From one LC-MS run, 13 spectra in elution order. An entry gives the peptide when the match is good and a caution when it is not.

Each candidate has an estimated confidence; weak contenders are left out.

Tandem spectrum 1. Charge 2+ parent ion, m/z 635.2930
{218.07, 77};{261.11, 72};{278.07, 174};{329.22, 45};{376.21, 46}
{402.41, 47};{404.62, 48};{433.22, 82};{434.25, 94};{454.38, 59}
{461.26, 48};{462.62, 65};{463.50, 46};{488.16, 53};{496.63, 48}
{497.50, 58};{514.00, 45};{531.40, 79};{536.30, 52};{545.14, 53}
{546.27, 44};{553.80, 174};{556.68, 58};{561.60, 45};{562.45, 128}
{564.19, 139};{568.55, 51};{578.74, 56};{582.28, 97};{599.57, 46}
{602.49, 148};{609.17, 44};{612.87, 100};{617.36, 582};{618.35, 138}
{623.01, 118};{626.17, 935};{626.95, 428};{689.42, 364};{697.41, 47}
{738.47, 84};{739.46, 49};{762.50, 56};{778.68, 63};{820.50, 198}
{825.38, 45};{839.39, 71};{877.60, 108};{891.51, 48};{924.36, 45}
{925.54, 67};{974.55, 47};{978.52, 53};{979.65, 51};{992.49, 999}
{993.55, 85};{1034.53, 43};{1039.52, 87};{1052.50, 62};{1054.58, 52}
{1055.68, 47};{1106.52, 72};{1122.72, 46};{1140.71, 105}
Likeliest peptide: YNN(+0.98)GMSAEAIAK - very high, 99%
Fragment annotation: 218.07 (y2); 402.41 (y4); 531.40 (y5); 602.49 (y6); 689.42 (y7); 820.50 (y8); 877.60 (y9); 992.49 (y10); 553.80 (y11^2); 278.07 (b2); 1052.50 (b10); 974.55 (y10-H2O); 261.11 (b2-NH3); 376.21 (b3-NH3); 433.22 (b4-NH3); 564.19 (b5-NH3); 1034.53 (b10-H2O); 626.17 (precursor-H2O^2); 993.55 (y10 13C)

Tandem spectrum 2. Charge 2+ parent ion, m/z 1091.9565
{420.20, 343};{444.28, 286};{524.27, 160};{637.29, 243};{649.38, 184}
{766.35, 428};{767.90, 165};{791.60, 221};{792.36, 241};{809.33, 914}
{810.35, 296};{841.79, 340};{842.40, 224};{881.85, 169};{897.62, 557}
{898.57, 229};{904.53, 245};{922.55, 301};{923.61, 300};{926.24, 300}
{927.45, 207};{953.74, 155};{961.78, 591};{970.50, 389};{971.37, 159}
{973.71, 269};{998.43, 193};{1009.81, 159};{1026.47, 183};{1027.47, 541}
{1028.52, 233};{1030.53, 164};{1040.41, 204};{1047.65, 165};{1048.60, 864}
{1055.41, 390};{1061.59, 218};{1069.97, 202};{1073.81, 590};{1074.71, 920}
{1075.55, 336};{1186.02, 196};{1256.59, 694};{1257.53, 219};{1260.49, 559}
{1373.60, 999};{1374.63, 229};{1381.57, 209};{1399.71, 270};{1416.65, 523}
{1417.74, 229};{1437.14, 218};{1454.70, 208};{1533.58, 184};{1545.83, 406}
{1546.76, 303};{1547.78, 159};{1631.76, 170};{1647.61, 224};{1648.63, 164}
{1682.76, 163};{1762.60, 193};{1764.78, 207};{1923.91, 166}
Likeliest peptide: IEEQHEC(+57.02)YGNIC(+57.02)NDC(+57.02)IK at M+1 - very high, 99%
Fragment annotation: 420.20 (y3); 649.38 (y5); 809.33 (y6); 922.55 (y7); 1256.59 (y10); 1416.65 (y11); 1545.83 (y12); 1682.76 (y13); 841.79 (y13^2); 970.50 (y15^2); 637.29 (b5); 766.35 (b6); 926.24 (b7); 1260.49 (b10); 1373.60 (b11); 1533.58 (b12); 1647.61 (b13); 1762.60 (b14); 881.85 (b14^2); 792.36 (y6-NH3); 810.35 (y6 13C); 1257.53 (y10 13C); 1374.63 (b11 13C); 1417.74 (y11 13C); 1546.76 (y12 13C); 1648.63 (b13 13C)

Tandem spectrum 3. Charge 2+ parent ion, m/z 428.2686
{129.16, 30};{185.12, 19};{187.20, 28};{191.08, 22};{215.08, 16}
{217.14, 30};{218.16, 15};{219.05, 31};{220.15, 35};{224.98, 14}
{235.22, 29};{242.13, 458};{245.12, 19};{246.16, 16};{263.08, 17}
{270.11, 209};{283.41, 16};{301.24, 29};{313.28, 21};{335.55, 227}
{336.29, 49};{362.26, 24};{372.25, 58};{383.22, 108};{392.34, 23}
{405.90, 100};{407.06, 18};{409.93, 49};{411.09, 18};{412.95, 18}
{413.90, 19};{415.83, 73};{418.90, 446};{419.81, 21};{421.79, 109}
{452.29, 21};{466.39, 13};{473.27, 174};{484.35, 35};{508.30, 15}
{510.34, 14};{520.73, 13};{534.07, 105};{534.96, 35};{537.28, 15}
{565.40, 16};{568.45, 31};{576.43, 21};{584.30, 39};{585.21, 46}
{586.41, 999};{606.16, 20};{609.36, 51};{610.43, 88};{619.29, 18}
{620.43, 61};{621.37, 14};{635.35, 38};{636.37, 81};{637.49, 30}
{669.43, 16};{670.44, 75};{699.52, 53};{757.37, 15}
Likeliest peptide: (+57.02)-VILTAPGK - high, 85% / something else - very low, 15%
Fragment annotation: 301.24 (y3); 372.25 (y4); 473.27 (y5); 586.41 (y6); 699.52 (y7); 270.11 (b2); 383.22 (b3); 484.35 (b4); 568.45 (y6-H2O); 242.13 (a2); 418.90 (precursor-H2O^2)

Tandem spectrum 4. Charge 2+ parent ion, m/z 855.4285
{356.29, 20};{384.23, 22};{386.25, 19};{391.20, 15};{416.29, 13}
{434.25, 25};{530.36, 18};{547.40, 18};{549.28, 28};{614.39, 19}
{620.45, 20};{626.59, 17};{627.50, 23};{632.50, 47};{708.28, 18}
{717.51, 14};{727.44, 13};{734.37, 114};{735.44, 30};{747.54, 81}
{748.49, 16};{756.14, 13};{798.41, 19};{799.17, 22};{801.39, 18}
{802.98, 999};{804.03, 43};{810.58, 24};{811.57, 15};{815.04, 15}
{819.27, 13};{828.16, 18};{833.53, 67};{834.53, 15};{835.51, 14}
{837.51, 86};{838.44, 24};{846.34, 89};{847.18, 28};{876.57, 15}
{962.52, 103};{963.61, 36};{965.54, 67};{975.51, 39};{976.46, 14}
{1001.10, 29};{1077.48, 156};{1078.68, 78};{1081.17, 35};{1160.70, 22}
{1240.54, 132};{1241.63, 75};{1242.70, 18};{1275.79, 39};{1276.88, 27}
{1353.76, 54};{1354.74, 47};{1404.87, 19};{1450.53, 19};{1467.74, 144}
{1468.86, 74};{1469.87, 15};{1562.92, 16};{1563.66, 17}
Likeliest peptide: LKNLYDEVNADESAK at M+1 - very high, 99%
Fragment annotation: 434.25 (y4); 549.28 (y5); 734.37 (y7); 833.53 (y8); 962.52 (y9); 1077.48 (y10); 1240.54 (y11); 1353.76 (y12); 1467.74 (y13); 632.50 (b5); 747.54 (b6); 975.51 (b8); 1160.70 (b10); 1275.79 (b11); 846.34 (precursor-H2O^2); 735.44 (y7 13C); 748.49 (b6 13C); 834.53 (y8 13C); 963.61 (y9 13C); 976.46 (b8 13C); 1078.68 (y10 13C); 1241.63 (y11 13C); 1276.88 (b11 13C); 1354.74 (y12 13C); 1468.86 (y13 13C)

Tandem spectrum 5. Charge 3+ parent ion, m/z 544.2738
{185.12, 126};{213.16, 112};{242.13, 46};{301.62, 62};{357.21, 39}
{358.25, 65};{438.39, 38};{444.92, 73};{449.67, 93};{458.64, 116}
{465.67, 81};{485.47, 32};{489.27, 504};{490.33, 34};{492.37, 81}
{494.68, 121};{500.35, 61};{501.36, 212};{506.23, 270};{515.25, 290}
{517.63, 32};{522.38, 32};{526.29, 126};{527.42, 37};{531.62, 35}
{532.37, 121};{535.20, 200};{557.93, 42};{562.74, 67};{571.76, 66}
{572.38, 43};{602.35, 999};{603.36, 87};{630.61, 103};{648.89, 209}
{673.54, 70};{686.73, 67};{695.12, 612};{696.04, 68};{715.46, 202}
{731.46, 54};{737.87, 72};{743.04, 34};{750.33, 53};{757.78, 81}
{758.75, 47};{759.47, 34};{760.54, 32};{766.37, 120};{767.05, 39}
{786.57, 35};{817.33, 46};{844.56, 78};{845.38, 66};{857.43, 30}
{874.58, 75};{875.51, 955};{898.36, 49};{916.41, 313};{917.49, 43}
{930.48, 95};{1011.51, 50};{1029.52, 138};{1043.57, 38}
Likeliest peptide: VGDDHYGTAILNN(+0.98)LK - low, 55% / VGDDHYGTAILN(+0.98)NLK - low, 45%
Positional isomers that this scan does not fully resolve.
Fragment annotation under the best match: 489.27 (y4); 602.35 (y5); 715.46 (y6); 786.57 (y7); 737.87 (y13^2); 492.37 (y13^3); 766.37 (y14^2); 916.41 (b9); 458.64 (b9^2); 1029.52 (b10); 515.25 (b10^2); 571.76 (b11^2); 743.04 (b14^2); 357.21 (y3-H2O); 898.36 (b9-H2O); 449.67 (b9-H2O^2); 1011.51 (b10-H2O); 506.23 (b5-H2O or b10-H2O^2); 490.33 (y4 13C); 603.36 (y5 13C); 917.49 (b9 13C)

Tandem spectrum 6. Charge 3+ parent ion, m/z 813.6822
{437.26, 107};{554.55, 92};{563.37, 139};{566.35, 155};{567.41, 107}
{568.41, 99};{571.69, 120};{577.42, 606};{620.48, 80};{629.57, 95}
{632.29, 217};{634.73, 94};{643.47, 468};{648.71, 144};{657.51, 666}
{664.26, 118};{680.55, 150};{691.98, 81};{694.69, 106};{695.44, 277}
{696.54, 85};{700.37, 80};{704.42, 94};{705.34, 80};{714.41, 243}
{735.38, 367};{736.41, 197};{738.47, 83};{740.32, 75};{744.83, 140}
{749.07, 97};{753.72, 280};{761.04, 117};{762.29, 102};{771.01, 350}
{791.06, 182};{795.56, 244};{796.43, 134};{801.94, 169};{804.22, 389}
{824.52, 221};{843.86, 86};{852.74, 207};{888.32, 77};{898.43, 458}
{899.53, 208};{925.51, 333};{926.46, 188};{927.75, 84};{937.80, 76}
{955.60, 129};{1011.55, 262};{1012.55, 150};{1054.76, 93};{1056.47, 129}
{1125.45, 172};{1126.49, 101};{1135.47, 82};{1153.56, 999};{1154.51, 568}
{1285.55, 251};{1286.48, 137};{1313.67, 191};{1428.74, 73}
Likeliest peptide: YDKGEAAYLNC(+57.02)PMTEEEFDR at M+1 - very high, 99%
Fragment annotation: 437.26 (y3); 566.35 (y4); 695.44 (y5); 824.52 (y6); 925.51 (y7); 1056.47 (y8); 1153.56 (y9); 577.42 (y9^2); 1313.67 (y10); 657.51 (y10^2); 714.41 (y11^2); 771.01 (y12^2); 852.74 (y13^2); 888.32 (y14^2); 664.26 (b6); 735.38 (b7); 898.43 (b8); 1011.55 (b9); 1125.45 (b10); 563.37 (b10^2); 1285.55 (b11); 643.47 (b11^2); 691.98 (b12^2); 1135.47 (y9-H2O); 554.55 (b10-H2O^2); 696.54 (y5 13C); 736.41 (b7 13C); 899.53 (b8 13C); 926.46 (y7 13C); 1012.55 (b9 13C); 1126.49 (b10 13C); 1154.51 (y9 13C); 1286.48 (b11 13C)

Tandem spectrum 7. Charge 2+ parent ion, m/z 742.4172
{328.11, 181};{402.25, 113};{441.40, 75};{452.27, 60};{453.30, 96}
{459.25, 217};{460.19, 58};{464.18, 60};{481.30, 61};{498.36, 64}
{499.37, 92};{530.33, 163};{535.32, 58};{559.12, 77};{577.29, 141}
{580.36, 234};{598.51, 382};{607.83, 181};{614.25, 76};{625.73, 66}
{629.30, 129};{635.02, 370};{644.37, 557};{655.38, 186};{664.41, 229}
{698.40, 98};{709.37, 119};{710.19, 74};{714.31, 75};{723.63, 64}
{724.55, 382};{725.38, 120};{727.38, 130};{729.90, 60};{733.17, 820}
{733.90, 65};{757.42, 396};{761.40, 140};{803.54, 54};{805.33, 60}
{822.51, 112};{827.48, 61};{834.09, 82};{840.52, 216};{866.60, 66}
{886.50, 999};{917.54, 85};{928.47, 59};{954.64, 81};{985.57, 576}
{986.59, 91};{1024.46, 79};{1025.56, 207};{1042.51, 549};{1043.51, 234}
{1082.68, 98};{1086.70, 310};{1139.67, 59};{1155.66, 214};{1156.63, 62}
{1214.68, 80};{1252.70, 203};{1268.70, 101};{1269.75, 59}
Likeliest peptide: GVIQTVEINAGGIGR - very high, 99%
Fragment annotation: 402.25 (y4); 459.25 (y5); 530.33 (y6); 644.37 (y7); 757.42 (y8); 886.50 (y9); 985.57 (y10); 1086.70 (y11); 1214.68 (y12); 607.83 (y12^2); 664.41 (y13^2); 499.37 (b5); 598.51 (b6); 727.38 (b7); 840.52 (b8); 954.64 (b9); 1025.56 (b10); 1082.68 (b11); 1139.67 (b12); 1252.70 (b13); 441.40 (y5-H2O); 481.30 (b5-H2O); 580.36 (b6-H2O); 709.37 (b7-H2O); 822.51 (b8-H2O); 733.17 (precursor-H2O^2); 460.19 (y5 13C); 986.59 (y10 13C)

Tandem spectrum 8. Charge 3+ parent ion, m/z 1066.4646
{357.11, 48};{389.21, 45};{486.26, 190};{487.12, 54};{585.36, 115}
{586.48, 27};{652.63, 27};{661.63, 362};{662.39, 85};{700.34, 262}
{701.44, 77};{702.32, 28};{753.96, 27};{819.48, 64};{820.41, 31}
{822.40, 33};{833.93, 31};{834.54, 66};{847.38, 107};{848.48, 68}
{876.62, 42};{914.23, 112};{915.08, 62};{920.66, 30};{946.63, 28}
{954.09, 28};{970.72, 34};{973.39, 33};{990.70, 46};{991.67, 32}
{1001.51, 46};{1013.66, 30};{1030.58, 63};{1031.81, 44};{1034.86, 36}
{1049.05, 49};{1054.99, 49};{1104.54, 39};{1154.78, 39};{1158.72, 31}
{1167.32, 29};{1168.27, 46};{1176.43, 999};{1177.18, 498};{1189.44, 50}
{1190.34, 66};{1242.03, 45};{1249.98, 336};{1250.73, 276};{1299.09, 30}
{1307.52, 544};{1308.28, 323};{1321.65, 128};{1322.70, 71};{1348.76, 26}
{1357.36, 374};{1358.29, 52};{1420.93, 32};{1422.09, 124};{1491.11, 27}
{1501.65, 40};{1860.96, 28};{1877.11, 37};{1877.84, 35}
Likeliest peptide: (+26.02)-LGC(+57.02)EVDFPEGQIC(+57.02)C(+57.02)GQPAYNSGYVHDAK - high, 90%
Fragment annotation: 1321.65 (y12); 661.63 (y12^2); 753.96 (y14^2); 833.93 (y15^2); 914.23 (y16^2); 970.72 (y17^2); 1176.43 (y21^2); 1249.98 (y22^2); 1307.52 (y23^2); 357.11 (b3); 486.26 (b4); 585.36 (b5); 700.34 (b6); 847.38 (b7); 1104.54 (b19^2); 973.39 (y9-NH3); 487.12 (b4 13C); 586.48 (b5 13C); 701.44 (b6 13C); 848.48 (b7 13C); 1322.70 (y12 13C)

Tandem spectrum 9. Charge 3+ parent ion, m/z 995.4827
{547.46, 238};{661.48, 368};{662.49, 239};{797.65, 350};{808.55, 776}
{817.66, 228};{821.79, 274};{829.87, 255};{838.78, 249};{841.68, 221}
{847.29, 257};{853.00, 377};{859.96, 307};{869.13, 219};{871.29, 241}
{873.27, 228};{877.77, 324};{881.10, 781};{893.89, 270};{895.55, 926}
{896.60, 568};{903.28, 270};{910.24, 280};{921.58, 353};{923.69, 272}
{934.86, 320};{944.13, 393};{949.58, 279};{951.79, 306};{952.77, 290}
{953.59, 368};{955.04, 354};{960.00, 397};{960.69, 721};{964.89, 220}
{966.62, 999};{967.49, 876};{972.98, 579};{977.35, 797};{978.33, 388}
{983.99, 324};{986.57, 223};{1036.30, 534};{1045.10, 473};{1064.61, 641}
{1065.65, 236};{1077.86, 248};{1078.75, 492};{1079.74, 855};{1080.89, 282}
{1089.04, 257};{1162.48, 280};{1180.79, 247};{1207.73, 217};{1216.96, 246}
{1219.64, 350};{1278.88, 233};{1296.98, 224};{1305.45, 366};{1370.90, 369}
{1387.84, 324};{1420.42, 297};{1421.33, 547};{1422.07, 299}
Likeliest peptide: ATYGN(+0.98)HSLGYPILGTEETLASFNGDSLR - low, 55% / something else - low, 45%
Fragment annotation: 547.46 (y5); 661.48 (y6); 808.55 (y7); 895.55 (y8); 966.62 (y9); 1079.74 (y10); 1180.79 (y11); 960.69 (y18^2); 838.78 (b16^2); 953.59 (b18^2); 1089.04 (b21^2); 1219.64 (b23^2); 949.58 (y9-NH3); 903.28 (b17^2 or y17-H2O^2); 1296.98 (y24^2 or b25-H2O^2); 896.60 (y8 13C); 1080.89 (y10 13C)

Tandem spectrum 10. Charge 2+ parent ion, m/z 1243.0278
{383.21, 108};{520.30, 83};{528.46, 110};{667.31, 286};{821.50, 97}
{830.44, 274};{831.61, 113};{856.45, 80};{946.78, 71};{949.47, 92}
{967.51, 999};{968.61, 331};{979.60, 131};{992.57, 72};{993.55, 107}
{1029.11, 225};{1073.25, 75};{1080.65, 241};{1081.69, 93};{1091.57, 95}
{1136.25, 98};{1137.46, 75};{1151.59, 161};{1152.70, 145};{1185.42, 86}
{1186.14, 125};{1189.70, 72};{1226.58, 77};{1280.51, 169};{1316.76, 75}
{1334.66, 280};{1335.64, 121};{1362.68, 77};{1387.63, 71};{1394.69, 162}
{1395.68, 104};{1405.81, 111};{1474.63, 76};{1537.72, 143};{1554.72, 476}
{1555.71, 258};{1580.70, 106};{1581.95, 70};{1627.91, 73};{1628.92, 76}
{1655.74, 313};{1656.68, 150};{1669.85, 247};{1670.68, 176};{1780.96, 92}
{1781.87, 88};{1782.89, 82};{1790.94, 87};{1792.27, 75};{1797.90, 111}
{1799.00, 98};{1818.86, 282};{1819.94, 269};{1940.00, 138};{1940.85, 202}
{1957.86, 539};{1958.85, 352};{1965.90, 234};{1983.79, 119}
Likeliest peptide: (+26.02)-MGTIVC(+57.02)QDC(+57.02)NEAIHYFEDEK - high, 85% / something else - very low, 15%
Fragment annotation: 520.30 (y4); 667.31 (y5); 830.44 (y6); 967.51 (y7); 1080.65 (y8); 1151.59 (y9); 1280.51 (y10); 1394.69 (y11); 1554.72 (y12); 1669.85 (y13); 1797.90 (y14); 1957.86 (y15); 979.60 (y15^2); 1029.11 (y16^2); 1136.25 (y18^2); 528.46 (b5); 1091.57 (b9); 1334.66 (b11); 1655.74 (b14); 1818.86 (b15); 1965.90 (b16); 949.47 (y7-H2O); 1537.72 (y12-NH3); 1940.85 (y15-NH3); 1316.76 (b11-H2O); 1387.63 (b12-H2O); 1627.91 (a14); 831.61 (y6 13C); 968.61 (y7 13C); 1081.69 (y8 13C); 1152.70 (y9 13C); 1335.64 (b11 13C); 1395.68 (y11 13C); 1555.71 (y12 13C); 1656.68 (b14 13C); 1670.68 (y13 13C); 1799.00 (y14 13C); 1819.94 (b15 13C); 1958.85 (y15 13C)

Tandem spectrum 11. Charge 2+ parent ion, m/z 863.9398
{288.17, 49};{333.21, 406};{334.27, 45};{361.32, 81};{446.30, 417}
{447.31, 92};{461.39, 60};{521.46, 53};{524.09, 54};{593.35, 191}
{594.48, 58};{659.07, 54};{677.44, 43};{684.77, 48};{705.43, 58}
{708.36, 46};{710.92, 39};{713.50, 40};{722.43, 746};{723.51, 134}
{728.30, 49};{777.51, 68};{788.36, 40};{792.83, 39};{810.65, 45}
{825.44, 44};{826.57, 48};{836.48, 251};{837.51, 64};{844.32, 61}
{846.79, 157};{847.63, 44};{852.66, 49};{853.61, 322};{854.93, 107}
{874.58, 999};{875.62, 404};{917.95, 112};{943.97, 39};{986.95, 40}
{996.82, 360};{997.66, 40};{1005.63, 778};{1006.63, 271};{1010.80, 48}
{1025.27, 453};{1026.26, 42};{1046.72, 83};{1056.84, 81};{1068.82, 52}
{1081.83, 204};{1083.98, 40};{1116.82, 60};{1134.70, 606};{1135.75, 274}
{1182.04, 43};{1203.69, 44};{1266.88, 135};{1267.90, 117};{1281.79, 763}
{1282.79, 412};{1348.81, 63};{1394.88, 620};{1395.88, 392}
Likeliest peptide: (+57.02)-FQLFEMPSETVLTK - moderate, 70% / something else - very low, 30%
Fragment annotation: 361.32 (y3); 777.51 (y7); 874.58 (y8); 1005.63 (y9); 1134.70 (y10); 1281.79 (y11); 1394.88 (y12); 333.21 (b2); 446.30 (b3); 593.35 (b4); 722.43 (b5); 853.61 (b6); 705.43 (b5-NH3); 836.48 (b6-NH3); 1348.81 (b11-H2O); 825.44 (a6); 854.93 (precursor-H2O^2); 447.31 (b3 13C); 594.48 (b4 13C); 723.51 (b5 13C); 837.51 (b6-NH3 13C); 875.62 (y8 13C); 1006.63 (y9 13C); 1135.75 (y10 13C); 1282.79 (y11 13C); 1395.88 (y12 13C)

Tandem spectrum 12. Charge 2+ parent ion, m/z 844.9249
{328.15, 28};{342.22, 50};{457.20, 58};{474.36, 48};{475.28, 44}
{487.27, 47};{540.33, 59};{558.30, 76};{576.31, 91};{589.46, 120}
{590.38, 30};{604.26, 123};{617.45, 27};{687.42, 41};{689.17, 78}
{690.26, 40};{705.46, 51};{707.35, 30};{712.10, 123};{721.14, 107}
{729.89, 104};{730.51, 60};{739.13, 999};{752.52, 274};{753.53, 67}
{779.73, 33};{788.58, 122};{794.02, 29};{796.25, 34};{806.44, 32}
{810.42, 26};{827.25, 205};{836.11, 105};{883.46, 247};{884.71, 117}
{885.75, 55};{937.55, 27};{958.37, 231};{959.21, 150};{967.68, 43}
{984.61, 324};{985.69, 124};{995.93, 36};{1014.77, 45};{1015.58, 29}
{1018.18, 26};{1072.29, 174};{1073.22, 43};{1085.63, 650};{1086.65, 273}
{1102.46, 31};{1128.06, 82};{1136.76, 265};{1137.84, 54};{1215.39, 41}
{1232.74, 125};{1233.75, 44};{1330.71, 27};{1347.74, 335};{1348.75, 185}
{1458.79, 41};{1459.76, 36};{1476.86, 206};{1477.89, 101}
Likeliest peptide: LVEN(+0.98)FTTMYDTILK - very high, 98%
Fragment annotation: 474.36 (y4); 589.46 (y5); 752.52 (y6); 883.46 (y7); 984.61 (y8); 1085.63 (y9); 1232.74 (y10); 1347.74 (y11); 1476.86 (y12); 739.13 (y12^2); 342.22 (b3); 457.20 (b4); 604.26 (b5); 705.46 (b6); 806.44 (b7); 937.55 (b8); 1330.71 (y11-NH3); 1458.79 (y12-H2O); 729.89 (y12-H2O^2); 687.42 (b6-H2O); 576.31 (a5); 788.58 (y13^2 or b7-H2O); 836.11 (precursor-H2O^2); 590.38 (y5 13C); 753.53 (y6 13C); 985.69 (y8 13C); 1086.65 (y9 13C); 1233.75 (y10 13C); 1348.75 (y11 13C); 1477.89 (y12 13C)

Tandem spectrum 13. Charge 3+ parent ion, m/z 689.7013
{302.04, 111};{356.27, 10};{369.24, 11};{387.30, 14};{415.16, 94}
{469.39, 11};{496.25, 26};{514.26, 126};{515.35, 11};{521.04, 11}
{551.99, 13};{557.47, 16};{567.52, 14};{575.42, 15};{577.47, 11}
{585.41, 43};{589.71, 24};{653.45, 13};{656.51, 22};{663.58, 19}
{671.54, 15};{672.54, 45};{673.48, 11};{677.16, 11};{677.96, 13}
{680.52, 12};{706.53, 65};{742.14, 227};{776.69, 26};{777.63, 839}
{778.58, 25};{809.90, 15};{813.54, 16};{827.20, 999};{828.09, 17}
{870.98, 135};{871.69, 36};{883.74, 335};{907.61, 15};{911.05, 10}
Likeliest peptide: DGEIVAAPVLALSLSFDH(+57.02)R - very low, 35% / something else - moderate, 65%
Fragment annotation: 706.53 (y12^2); 742.14 (y13^2); 777.63 (y14^2); 827.20 (y15^2); 883.74 (y16^2); 589.71 (y16^3); 302.04 (b3); 415.16 (b4); 514.26 (b5); 585.41 (b6); 656.51 (b7); 496.25 (b5-H2O); 515.35 (b5 13C)

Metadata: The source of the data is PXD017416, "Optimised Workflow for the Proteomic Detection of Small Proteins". The material is from Bacillus subtilis subsp. subtilis str. 168. Cells sonicated; optional small-protein enrichment on 8.5 nm pore styrene-divinylbenzene resin; TCEP/iodoacetamide; digestion with trypsin, Lys-C or Arg-C (RapiGest in main experiment); C18 tips; nanoLC C18 20 cm; top20 CID on Orbitrap Elite or top10 HCD on Q Exactive. Sample conditions: strain: 168 trp+; material: cells; extract: trypsin digest; method: LTQ Orbitrap Elite, CID. Enzymatic digestion was performed using trypsin. Acquired with CID fragmentation. MS2 resolution: low (0.5 m/z tolerance).